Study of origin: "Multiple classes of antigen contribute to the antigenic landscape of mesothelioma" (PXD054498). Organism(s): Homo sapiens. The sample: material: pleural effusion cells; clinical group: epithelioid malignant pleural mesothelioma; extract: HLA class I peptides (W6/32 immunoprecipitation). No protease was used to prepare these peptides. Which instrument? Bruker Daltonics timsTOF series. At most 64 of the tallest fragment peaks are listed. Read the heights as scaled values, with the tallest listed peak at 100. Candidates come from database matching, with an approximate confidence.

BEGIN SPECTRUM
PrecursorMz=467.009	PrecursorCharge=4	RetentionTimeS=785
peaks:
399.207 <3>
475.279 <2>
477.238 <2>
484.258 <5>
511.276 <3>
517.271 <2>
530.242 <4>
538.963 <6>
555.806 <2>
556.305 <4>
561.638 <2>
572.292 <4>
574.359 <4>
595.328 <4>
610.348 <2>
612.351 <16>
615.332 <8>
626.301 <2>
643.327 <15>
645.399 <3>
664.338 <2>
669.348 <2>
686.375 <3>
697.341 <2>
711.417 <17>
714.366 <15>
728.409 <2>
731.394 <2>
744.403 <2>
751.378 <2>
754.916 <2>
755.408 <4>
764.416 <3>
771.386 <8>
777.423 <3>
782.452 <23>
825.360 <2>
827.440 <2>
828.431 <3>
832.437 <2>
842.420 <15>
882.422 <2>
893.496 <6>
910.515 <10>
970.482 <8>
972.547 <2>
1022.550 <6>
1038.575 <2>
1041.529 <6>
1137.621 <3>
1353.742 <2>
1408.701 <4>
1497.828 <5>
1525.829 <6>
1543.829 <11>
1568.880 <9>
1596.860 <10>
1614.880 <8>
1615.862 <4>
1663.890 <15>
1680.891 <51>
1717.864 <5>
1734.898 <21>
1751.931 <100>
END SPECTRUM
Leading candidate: LAGNRMLAQQAVKRTAH [98%]
PTMs: none
Explained intensity: 61%
From protein: Dolichyl-diphosphooligosaccharide--protein glycosyltransferase subunit 2 (RPN2, P04844)
Location: 615-631
Measured neutral mass: 1864.007 Da
Peak labels: 399.207 int(AGNR), 484.258 y4, 511.276 y9-17^2, 595.328 y5-17, 612.351 y5, 615.332 a6, 626.301 b6-17, 643.327 b6, 711.417 y6, 755.408 y13^2, 782.452 y7, 827.440 b8, 832.437 y15-17^2, 893.496 y8-17, 910.515 y8, 1038.575 y9, 1353.742 y12, 1663.890 y15-17, 1680.891 y15, 1734.898 y16-17, 1751.931 y16